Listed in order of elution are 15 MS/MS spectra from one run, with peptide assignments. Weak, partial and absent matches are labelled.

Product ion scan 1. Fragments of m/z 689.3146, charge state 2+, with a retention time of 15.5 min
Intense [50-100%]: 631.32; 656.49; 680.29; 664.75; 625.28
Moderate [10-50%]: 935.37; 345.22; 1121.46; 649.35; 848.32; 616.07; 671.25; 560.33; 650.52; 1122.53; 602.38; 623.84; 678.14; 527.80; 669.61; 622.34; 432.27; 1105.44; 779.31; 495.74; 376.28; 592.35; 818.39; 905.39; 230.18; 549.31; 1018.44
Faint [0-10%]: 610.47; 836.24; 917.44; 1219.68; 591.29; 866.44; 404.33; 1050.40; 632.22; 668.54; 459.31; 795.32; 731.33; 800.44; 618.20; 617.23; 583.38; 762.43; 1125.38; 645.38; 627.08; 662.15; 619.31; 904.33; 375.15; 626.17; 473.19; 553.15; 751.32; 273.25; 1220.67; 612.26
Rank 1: [TMT6plex]-DSPSYGS[Phospho]LSR - 90%; alternatively [TMT6plex]-DSPSYGSLS[Phospho]R - 10%
Mass error: -2.2 ppm
Bonds covered: 6 of 9
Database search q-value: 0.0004
Protein: Splicing regulator ARVCF (ARVCF, O00192)
Protein positions: 197-206
Peaks accounted for (top candidate):
680.29 prec-H2O²⁺
935.37 y9-H3PO4
345.22 b1
848.32 y8-H3PO4
616.07 b4
432.27 b2
1105.44 b9-H3PO4
779.31 b5
376.28 y7-H3PO4²⁺
818.39 b6-H2O
905.39 b7-H3PO4
1018.44 b8-H3PO4
836.24 b6
404.33 a2
617.23 b4 M+1
375.15 y3
751.32 y7-H3PO4

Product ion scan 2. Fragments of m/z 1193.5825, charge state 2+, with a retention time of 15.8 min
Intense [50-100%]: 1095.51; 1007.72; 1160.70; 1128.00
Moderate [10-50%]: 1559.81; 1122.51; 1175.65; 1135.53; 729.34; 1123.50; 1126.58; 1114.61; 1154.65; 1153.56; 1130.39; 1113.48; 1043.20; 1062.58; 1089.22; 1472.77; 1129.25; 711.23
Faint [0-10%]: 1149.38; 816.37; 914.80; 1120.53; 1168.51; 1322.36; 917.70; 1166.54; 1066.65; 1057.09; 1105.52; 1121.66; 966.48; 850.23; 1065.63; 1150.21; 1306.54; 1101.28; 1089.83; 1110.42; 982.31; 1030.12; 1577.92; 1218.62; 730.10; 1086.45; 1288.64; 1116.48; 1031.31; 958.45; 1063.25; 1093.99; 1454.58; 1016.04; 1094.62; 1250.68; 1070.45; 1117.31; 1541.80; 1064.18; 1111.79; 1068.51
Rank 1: [TMT6plex]-TEEARPSPAPGPGT[Phospho]PTGTPTR - 60%; alternatively [TMT6plex]-TEEARPSPAPGPGTPTGT[Phospho]PTR - 30%
Protein: TBC1 domain family member 10B (TBC1D10B, Q4KMP7)
Protein positions: 135-155
Peaks accounted for (top candidate):
1559.81 b14-H3PO4
729.34 y7
1472.77 y16-H3PO4
711.23 y7-H2O
816.37 b5
1120.53 y12-H3PO4
1168.51 b9
966.48 y10-H3PO4
1218.62 y12
1288.64 y14-H3PO4
958.45 b18-H3PO4²⁺

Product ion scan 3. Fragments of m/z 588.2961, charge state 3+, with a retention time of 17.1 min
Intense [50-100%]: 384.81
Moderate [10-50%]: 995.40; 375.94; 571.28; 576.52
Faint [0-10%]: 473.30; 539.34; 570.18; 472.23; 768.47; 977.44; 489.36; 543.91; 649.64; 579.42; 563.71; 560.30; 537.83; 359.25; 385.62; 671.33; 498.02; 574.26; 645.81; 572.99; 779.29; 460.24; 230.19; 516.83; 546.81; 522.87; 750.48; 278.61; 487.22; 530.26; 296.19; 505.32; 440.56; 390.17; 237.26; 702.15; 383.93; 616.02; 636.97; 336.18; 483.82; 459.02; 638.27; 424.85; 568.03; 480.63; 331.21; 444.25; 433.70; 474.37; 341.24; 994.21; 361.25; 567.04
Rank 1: [TMT6plex]-GNS[Phospho]PNSEPPTPK[TMT6plex] - 98%
Mass error: -2.2 ppm
Bonds covered: 5 of 11
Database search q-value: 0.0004
Protein: Protein PRRC2A (PRRC2A, P48634)
Protein positions: 378-389
Peaks accounted for:
384.81 b6-H3PO4²⁺ or y5²⁺
995.40 b7
473.30 y2
768.47 y5
489.36 b7-H2O²⁺
537.83 b8-H2O²⁺
359.25 y1-NH3
671.33 y4
574.26 y3
779.29 b5
474.37 y2 M+1

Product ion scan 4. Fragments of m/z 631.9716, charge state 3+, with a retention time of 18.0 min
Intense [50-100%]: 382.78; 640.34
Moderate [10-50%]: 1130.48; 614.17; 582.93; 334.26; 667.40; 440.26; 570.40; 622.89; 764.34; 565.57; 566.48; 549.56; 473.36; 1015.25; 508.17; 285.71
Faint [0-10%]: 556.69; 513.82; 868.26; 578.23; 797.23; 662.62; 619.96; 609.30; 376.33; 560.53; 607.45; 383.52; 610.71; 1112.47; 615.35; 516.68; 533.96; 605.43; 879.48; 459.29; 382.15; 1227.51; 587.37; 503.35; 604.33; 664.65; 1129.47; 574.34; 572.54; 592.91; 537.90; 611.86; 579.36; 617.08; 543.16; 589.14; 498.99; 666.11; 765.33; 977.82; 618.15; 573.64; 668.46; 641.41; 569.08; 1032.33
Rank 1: [TMT6plex]-SSS[Phospho]PEAM[Oxidation]DPPPPK[TMT6plex] - 70%; alternatively [TMT6plex]-SS[Phospho]SPEAM[Oxidation]DPPPPK[TMT6plex] - 20%; alternatively [TMT6plex]-S[Phospho]SSPEAM[Oxidation]DPPPPK[TMT6plex] - 5%
Protein: Zinc finger protein 580 (ZNF580, Q9UK33)
Protein positions: 13-25
Peaks accounted for (top candidate):
382.78 y5²⁺
1130.48 b8
614.17 b9²⁺ or y9²⁺
334.26 y4²⁺
667.40 y4
440.26 y6²⁺
570.40 y3
764.34 y5
565.57 b8²⁺ or b9-H3PO4²⁺
549.56 y8²⁺
473.36 y2
1015.25 b7
508.17 b7²⁺
285.71 y3²⁺ or b4-H3PO4²⁺
556.69 b8-H2O²⁺
513.82 y7²⁺
868.26 b6
797.23 b5
516.68 b8-H3PO4²⁺
879.48 y6
459.29 b7-H3PO4²⁺
1227.51 b9
1129.47 b9-H3PO4
543.16 a3
765.33 y5 M+1
668.46 y4 M+1
1032.33 b8-H3PO4

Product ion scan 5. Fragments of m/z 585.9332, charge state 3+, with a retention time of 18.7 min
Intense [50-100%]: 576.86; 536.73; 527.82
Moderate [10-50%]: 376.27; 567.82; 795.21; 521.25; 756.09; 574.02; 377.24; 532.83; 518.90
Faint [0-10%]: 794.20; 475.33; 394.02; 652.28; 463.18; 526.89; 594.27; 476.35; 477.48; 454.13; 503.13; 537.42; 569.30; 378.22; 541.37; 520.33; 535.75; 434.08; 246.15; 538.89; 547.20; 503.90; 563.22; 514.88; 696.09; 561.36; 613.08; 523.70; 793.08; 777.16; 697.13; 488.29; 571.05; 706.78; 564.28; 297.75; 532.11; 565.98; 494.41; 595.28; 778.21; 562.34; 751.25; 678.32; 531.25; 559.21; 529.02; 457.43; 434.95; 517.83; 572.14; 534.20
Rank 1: [TMT6plex]-SHSAPS[Phospho]EVGFSDAR - 80%; alternatively [TMT6plex]-SHS[Phospho]APSEVGFSDAR - 10%; alternatively [TMT6plex]-S[Phospho]HSAPSEVGFSDAR - 10%
Protein: Leucine zipper protein 1 (LUZP1, Q86V48)
Protein positions: 903-916
Peaks accounted for (top candidate):
376.27 y7²⁺
756.09 b12²⁺
475.33 y9-H3PO4²⁺
652.28 y6
541.37 b3
246.15 y2

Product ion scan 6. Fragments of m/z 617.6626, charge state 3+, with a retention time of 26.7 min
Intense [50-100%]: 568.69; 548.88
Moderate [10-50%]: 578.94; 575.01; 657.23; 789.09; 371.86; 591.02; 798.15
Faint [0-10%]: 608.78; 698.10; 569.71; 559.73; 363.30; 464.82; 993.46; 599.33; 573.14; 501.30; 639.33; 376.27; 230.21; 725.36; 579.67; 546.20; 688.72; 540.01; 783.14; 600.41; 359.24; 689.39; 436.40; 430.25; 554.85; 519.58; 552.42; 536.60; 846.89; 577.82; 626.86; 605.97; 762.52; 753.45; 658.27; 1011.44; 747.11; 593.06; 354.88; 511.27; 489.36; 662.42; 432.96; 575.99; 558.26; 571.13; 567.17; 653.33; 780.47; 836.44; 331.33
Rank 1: [TMT6plex]-EAASS[Phospho]PAGEPLRK[TMT6plex] - 85%; alternatively [TMT6plex]-EAAS[Phospho]SPAGEPLRK[TMT6plex] - 10%
Mass error: -2.4 ppm
Bonds covered: 7 of 12
Protein: NAD-dependent protein deacetylase sirtuin-1 (SIRT1, Q96EB6)
Protein positions: 23-35
Peaks accounted for (top candidate):
548.88 y8²⁺
657.23 b5-H3PO4
371.86 y4²⁺
698.10 y12-H3PO4²⁺
464.82 y6²⁺
501.30 b3
376.27 y1
546.20 b9-H2O²⁺
689.39 b12-H3PO4²⁺
436.40 y5²⁺
430.25 b2
554.85 b10-H3PO4²⁺
658.27 b5-H3PO4 M+1

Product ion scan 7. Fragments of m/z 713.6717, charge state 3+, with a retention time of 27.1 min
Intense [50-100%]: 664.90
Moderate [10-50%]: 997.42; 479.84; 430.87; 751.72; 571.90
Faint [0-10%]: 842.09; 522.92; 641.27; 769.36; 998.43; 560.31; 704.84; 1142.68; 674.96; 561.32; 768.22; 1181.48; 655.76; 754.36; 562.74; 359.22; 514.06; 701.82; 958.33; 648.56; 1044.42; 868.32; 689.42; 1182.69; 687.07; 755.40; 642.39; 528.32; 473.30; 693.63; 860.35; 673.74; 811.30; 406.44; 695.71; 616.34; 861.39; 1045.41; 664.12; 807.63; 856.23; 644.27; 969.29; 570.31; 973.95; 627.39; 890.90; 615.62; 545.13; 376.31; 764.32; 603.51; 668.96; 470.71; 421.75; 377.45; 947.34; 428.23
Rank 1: [TMT6plex]-EGPGALGGEPSPPTHS[Phospho]PSR - 80%; alternatively [TMT6plex]-EGPGALGGEPSPPTHSPS[Phospho]R - 15%
Protein: Protein KRBA1 (KRBA1, A5PL33)
Protein positions: 167-185
Peaks accounted for (top candidate):
664.90 y12²⁺
997.42 b9
479.84 y8²⁺
430.87 y8-H3PO4²⁺
571.90 y10²⁺
842.09 b16-H3PO4²⁺ or y18-H3PO4²⁺
522.92 y10-H3PO4²⁺ or y9²⁺
641.27 b5
998.43 b9 M+1
1181.48 b11
754.36 b6
958.33 y8
1044.42 y10-H3PO4
868.32 b8
755.40 b6 M+1
642.39 b5 M+1
860.35 y8-H3PO4
811.30 b7

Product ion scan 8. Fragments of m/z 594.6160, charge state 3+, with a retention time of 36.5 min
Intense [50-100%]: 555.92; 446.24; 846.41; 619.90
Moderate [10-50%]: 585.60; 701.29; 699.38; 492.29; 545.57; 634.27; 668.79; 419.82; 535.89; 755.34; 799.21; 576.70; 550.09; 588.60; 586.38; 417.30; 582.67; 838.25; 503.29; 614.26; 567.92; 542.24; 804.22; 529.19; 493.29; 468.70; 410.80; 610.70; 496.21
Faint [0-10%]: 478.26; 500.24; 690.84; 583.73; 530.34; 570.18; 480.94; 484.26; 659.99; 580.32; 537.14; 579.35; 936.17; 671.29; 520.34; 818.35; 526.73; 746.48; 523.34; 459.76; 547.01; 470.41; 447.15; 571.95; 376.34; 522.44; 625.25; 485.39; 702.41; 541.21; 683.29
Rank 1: [TMT6plex]-TDGPVFHSNT[Phospho]LER - 90%; alternatively [TMT6plex]-TDGPVFHS[Phospho]NTLER - 10%
Mass error: -4.8 ppm
Bonds covered: 8 of 12
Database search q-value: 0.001
Protein: Angiomotin (AMOT, Q4VCS5)
Protein positions: 1052-1064
Peaks accounted for (top candidate):
446.24 b2
846.41 b6
619.90 y11-H3PO4²⁺
699.38 b5
492.29 b7²⁺
634.27 b10-H3PO4²⁺
668.79 y11²⁺
419.82 y7-H3PO4²⁺
535.89 b8²⁺
755.34 b12-H3PO4²⁺
799.21 y6
588.60 prec-H2O³⁺
417.30 y3
503.29 b3
614.26 y5-H3PO4
542.24 y8²⁺
804.22 b12²⁺
468.70 y7²⁺
500.24 y4-H3PO4
690.84 b11-H3PO4²⁺
580.32 y4-H2O
447.15 b2 M+1
683.29 b10²⁺

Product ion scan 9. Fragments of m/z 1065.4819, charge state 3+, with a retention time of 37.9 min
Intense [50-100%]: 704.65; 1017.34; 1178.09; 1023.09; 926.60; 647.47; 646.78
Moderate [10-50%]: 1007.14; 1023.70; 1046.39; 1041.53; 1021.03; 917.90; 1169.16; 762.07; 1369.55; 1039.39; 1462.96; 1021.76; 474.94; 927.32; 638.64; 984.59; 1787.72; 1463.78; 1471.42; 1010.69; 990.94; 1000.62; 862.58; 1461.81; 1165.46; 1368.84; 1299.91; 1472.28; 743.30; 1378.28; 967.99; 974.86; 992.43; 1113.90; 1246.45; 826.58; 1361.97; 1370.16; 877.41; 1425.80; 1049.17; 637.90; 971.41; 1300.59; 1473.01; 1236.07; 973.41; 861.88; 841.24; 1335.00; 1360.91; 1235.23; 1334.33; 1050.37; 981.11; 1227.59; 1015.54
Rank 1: [TMT6plex]-LS[Phospho]SEDEEEDEAEDDQSEASGK[TMT6plex]K[TMT6plex] - 50%; alternatively [TMT6plex]-LSS[Phospho]EDEEEDEAEDDQSEASGK[TMT6plex]K[TMT6plex] - 50%
Protein: Neuroguidin (NGDN, Q8NEJ9)
Protein positions: 141-162
Peaks accounted for (top candidate):
704.65 y9²⁺
926.60 y13²⁺
1007.14 b15-H2O²⁺
762.07 y10²⁺
474.94 y5²⁺
1787.72 b13
1010.69 b16-H3PO4²⁺
1299.91 y19²⁺
743.30 b5-H3PO4
826.58 y11²⁺
877.41 y4
861.88 y12²⁺
841.24 b5
1235.23 y18²⁺
1334.33 y20-H2O²⁺

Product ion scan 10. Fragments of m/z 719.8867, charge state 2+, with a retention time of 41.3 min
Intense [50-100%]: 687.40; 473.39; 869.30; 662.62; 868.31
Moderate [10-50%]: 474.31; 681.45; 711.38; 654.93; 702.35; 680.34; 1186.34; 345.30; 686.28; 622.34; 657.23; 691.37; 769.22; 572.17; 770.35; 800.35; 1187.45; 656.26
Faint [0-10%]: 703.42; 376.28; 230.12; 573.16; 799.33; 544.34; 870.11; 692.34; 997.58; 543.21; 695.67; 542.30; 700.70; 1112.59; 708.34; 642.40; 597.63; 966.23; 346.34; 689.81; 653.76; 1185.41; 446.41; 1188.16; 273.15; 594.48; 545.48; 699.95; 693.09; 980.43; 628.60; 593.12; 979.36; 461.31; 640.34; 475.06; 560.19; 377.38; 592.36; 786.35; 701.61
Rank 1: [TMT6plex]-DQVNLS[Phospho]PK[TMT6plex] - 99%
Mass error: -3.2 ppm
Bonds covered: 6 of 7
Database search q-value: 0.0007
Protein: Shugoshin 1 (SGO1, Q5FBB7)
Protein positions: 251-258
Peaks accounted for:
473.39 y2
868.31 b6-H3PO4 or y6-H3PO4
711.38 prec-H2O²⁺
345.30 b1
686.28 b4
622.34 y3-H2O
572.17 b3
376.28 y1
799.33 b5
544.34 a3
542.30 y3-H3PO4
640.34 y3

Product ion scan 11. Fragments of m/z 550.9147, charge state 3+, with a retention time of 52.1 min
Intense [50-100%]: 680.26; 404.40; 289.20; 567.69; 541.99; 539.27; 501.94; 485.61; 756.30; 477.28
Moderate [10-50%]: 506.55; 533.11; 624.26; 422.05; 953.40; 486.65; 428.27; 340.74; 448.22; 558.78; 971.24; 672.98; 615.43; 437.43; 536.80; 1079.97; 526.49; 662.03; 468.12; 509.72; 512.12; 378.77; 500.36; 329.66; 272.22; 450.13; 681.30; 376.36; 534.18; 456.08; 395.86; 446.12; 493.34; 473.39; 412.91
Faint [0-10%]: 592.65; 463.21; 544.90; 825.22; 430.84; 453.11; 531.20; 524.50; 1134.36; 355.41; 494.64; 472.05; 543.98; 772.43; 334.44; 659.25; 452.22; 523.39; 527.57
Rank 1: [TMT6plex]-FS[Phospho]PDSQYIDNR - 99%
Mass error: -4.0 ppm
Bonds covered: 6 of 10
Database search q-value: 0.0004
Protein: Partitioning defective 3 homolog (PARD3, Q8TEW0)
Protein positions: 382-392
Peaks accounted for:
680.26 y5
404.40 y3 or y6²⁺
289.20 y2
567.69 b7²⁺
756.30 b4
477.28 b6-H2O²⁺
624.26 b8²⁺
422.05 b5²⁺
340.74 y5²⁺
448.22 y7²⁺
558.78 b7-H2O²⁺
971.24 b6
672.98 b9-H2O²⁺
615.43 b8-H2O²⁺
437.43 b6-H3PO4²⁺
681.30 y5 M+1
446.12 b2-H3PO4
1134.36 b7

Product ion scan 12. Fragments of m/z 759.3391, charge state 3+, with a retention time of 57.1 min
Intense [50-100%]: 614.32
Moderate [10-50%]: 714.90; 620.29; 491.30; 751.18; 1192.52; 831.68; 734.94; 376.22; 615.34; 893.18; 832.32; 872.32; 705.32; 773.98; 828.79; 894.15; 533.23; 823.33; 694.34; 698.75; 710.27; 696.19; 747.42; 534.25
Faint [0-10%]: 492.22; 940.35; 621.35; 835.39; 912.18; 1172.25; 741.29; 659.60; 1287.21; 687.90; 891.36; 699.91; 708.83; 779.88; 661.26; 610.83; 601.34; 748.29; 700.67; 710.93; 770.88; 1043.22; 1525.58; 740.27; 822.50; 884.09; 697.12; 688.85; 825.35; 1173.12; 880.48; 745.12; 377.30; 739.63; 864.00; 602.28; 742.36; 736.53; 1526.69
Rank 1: [TMT6plex]-VDGIPNDSSDS[Phospho]EMEDK[TMT6plex] - 45%; alternatively [TMT6plex]-VDGIPNDS[Phospho]SDSEMEDK[TMT6plex] - 25%; alternatively [TMT6plex]-VDGIPNDSS[Phospho]DSEMEDK[TMT6plex] - 25%
Protein: 3'-5' RNA helicase YTHDC2 (YTHDC2, Q9H6S0)
Protein positions: 1082-1097
Peaks accounted for (top candidate):
614.32 b4
620.29 y3
491.30 y2
751.18 y4
831.68 y12²⁺
376.22 y1
893.18 b14²⁺
828.79 b13²⁺
694.34 b5-NH3
698.75 b11²⁺
492.22 y2 M+1
940.35 b7
621.35 y3 M+1
779.88 b13-H3PO4²⁺
1525.58 b12
825.35 b6
880.48 y5
377.30 y1 M+1
1526.69 b12 M+1

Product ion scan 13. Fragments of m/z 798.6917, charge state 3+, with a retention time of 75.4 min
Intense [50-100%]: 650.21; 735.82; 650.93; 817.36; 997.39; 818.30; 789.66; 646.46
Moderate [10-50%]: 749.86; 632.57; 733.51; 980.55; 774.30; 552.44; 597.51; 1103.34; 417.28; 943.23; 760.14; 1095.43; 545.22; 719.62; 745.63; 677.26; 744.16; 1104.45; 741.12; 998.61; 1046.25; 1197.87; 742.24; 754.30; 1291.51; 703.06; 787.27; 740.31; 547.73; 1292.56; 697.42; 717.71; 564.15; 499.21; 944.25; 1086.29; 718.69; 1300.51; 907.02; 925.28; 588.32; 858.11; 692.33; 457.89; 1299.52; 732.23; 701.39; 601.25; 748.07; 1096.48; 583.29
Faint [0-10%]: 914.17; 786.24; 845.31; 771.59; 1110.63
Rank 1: [TMT6plex]-TVDSQGPT[Phospho]PVC[Carbamidomethyl]T[Phospho]PTFLER - 50%; alternatively [TMT6plex]-TVDSQGPT[Phospho]PVC[Carbamidomethyl]TPT[Phospho]FLER - 50%
Protein: MKI67 FHA domain-interacting nucleolar phosphoprotein (NIFK, Q9BYG3)
Protein positions: 227-244
Peaks accounted for (top candidate):
650.21 y10²⁺
817.36 b6
997.39 b8-H3PO4 or b16-H3PO4²⁺
789.66 y12²⁺
646.46 b10²⁺
980.55 b15-H2O²⁺
597.51 b10-H3PO4²⁺
1103.34 y8
417.28 y3
943.23 y7
760.14 b5
1095.43 b8
545.22 b3
677.26 b11-H3PO4²⁺
1104.45 y8 M+1
741.12 y11²⁺
1046.25 b16²⁺
1291.51 b10
547.73 b9-H3PO4²⁺
1292.56 b10 M+1
564.15 y4
944.25 y7 M+1
1086.29 y8-NH3
907.02 b14-H2O²⁺
925.28 y15²⁺ or y7-H2O
1299.52 y10
1096.48 b8 M+1
845.31 y7-H3PO4
1110.63 b17²⁺

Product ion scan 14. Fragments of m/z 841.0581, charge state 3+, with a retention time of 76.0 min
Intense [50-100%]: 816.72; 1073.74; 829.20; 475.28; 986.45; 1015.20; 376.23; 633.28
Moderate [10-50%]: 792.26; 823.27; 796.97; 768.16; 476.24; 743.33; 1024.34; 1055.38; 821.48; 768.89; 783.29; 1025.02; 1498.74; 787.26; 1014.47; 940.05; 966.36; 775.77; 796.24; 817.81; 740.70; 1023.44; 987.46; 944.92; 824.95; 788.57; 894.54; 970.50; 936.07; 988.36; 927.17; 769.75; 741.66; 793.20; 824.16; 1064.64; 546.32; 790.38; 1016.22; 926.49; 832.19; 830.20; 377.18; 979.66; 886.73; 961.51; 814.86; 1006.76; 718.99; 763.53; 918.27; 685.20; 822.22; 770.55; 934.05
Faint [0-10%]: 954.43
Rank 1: [TMT6plex]-ESS[Phospho]PLYS[Phospho]PTFSDSTSAVK[TMT6plex] - 70%; alternatively [TMT6plex]-ES[Phospho]SPLYS[Phospho]PTFSDSTSAVK[TMT6plex] - 20%
Protein: Microtubule-associated protein 1B (MAP1B, P46821)
Protein positions: 1791-1808
Peaks accounted for (top candidate):
1073.74 b17²⁺
475.28 y2
986.45 b6
1015.20 b16-H2O²⁺
376.23 y1
633.28 y4
823.27 b5
768.16 y12²⁺
1024.34 b17-H3PO4²⁺ or b16²⁺
1055.38 b7-H3PO4
821.48 y6
1498.74 b10
1023.44 y8
987.46 b6 M+1
944.92 b14²⁺
894.54 b13²⁺
936.07 b14-H2O²⁺
824.16 b5 M+1
1064.64 b17-H2O²⁺
546.32 y3
377.18 y1 M+1
685.20 y11²⁺

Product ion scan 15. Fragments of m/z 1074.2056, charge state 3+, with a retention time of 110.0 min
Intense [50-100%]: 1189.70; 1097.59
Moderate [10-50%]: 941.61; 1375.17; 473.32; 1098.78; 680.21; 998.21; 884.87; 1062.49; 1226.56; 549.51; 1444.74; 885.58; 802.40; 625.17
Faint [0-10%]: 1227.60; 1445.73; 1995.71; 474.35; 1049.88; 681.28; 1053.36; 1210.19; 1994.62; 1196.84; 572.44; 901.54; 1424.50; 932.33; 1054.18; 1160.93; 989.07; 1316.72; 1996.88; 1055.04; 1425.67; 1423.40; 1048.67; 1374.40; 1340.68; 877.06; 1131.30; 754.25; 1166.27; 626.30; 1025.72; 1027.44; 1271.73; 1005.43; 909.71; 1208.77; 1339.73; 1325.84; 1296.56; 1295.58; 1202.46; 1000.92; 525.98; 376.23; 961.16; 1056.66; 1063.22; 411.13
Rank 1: [TMT6plex]-SS[Phospho]PVPEM[Oxidation]LEESQELLEPVVDDVPK[TMT6plex] - 85%; alternatively [TMT6plex]-S[Phospho]SPVPEM[Oxidation]LEESQELLEPVVDDVPK[TMT6plex] - 15%
Mass error: +1.1 ppm
Bonds covered: 13 of 23
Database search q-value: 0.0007
Protein: DENN domain-containing protein 4C (DENND4C, Q5VZ89)
Protein positions: 1125-1148
Peaks accounted for (top candidate):
1097.59 y8
941.61 b14²⁺
473.32 y2
1098.78 y8 M+1
680.21 b4
998.21 b15²⁺
884.87 b13²⁺
1062.49 b16²⁺ or b17-H3PO4²⁺
1226.56 y9
549.51 y8²⁺
802.40 y5
1227.60 y9 M+1
474.35 y2 M+1
681.28 b4 M+1
1053.36 b7
1210.19 b19²⁺
572.44 y3
901.54 y6
1424.50 b10
932.33 b14-H2O²⁺
1054.18 b7 M+1
989.07 b15-H2O²⁺
1425.67 b10 M+1
1339.73 y10
1325.84 b22-H3PO4²⁺
1296.56 b9 M+1
1295.58 b9
376.23 y1

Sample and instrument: Biological source: Homo sapiens. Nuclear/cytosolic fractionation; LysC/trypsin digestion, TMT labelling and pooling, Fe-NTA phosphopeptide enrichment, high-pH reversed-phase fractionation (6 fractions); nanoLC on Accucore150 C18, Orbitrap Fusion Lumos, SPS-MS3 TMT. Recorded for this sample: strain: HEK293T; material: cells; extract: phosphopeptide enrichment (Fe-NTA); fraction: 3. Enzymatic digestion was performed using trypsin. Instrument: Orbitrap Fusion Lumos, CID. Fragment tolerance: 0.5 m/z.